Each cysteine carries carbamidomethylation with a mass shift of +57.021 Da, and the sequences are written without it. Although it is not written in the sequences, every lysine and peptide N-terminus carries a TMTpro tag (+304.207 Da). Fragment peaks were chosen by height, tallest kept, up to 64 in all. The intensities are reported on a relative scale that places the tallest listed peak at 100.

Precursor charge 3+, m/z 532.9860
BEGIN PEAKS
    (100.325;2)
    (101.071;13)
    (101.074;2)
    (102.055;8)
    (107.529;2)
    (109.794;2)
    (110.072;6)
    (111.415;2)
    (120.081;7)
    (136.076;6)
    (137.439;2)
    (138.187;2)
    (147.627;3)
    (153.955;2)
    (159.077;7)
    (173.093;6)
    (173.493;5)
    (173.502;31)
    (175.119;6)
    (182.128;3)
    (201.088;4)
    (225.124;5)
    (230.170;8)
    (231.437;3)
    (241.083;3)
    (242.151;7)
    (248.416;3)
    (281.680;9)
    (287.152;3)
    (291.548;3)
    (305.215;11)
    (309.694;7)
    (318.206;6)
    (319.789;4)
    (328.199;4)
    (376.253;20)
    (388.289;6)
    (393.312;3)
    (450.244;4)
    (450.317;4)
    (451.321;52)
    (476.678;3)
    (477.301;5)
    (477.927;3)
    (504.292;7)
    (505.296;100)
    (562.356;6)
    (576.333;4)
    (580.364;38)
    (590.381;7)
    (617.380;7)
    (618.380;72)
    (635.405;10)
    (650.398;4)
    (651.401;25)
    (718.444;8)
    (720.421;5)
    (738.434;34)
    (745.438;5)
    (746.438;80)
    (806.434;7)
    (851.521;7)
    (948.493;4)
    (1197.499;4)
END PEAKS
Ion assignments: 451.321 [y1]; 580.364 [y2]; 651.401 [y3]; 738.434 [y4]; 851.521 [y5]; 376.253 [b1]; 505.296 [b2]; 618.380 [b3]; 746.438 [b4]; 562.356 [y2-18]; 281.680 [y2-18^2+]; 720.421 [y4-18]; 477.301 [a2]; 590.381 [a3]; 718.444 [a4]; 159.077 [internal SA]; 173.093 [internal AE-28]; 201.088 [internal AE]; 242.151 [internal LQ]; 101.071 [Imm-Q]; 102.055 [Imm-E]; 305.215 [cleaved tag]
Peptide call: AELQLSAEK
Reliability: near certain
Formula: C58[13C]14H123N13[15N]4O22 | Calculated mass: 1595.9380 Da | Bonds covered: 8 of 8 | Observed mass: 1595.936 Da | Residues the ladder does not order: none

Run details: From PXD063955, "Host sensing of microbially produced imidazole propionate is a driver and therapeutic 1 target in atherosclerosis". Source organism: Mus musculus. The protein sample was treated with trypsin for digestion. Spectra from Orbitrap Fusion, fragmentation method HCD.